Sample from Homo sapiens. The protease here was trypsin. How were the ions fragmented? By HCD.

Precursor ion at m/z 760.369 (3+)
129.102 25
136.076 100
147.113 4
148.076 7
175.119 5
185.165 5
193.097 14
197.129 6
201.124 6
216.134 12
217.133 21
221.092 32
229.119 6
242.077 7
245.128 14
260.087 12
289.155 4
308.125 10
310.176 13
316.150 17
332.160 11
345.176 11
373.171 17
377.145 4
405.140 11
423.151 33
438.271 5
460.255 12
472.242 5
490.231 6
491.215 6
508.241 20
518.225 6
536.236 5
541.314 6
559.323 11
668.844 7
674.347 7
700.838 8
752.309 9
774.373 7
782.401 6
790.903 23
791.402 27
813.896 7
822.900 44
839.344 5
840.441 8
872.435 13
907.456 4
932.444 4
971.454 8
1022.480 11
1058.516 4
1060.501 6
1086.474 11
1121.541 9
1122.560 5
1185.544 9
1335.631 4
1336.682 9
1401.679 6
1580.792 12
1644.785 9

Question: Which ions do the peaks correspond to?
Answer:
Y immonium: 136.076
y13^2: 822.900
b4: 423.151
b2: 221.092
y13-64^2 iso1: 791.402
y1-18: 129.102
y13-64^2: 790.903
internal-PF-28: 217.133
a5: 508.241
internal-GSDI: 373.171
internal-SDI: 316.150
internal-PF: 245.128
a2: 193.097
y14^2: 872.435
y2: 310.176
internal-PFSK: 460.255
y13-64: 1580.792
internal-GSD: 260.087
internal-SK: 216.134
internal-PFS: 332.160
y8: 1086.474
internal-PFSKV: 559.323
b4-18: 405.140
y8-64: 1022.480
b3: 308.125
y9-64: 1121.541
y9: 1185.544
y11-64: 1336.682
y13: 1644.785
y14-64^2: 840.441
y11^2: 700.838
y7: 971.454
y12^2: 774.373
internal-GSD-18: 242.077
y11-64^2: 668.844
y13-18^2: 813.896
internal-PFSKVD: 674.347
b5-18: 518.225
internal-DI: 229.119
internal-VP: 197.129
internal-DI-28: 201.124
b5: 536.236
y3: 438.271
internal-KVDE: 472.242
y7-64: 907.456
y18^2: 1058.516
y1: 147.113

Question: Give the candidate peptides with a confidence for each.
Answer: YGSDIVPFSKVDEEQM[Oxidation]KYK
Confidence in the match: 0.99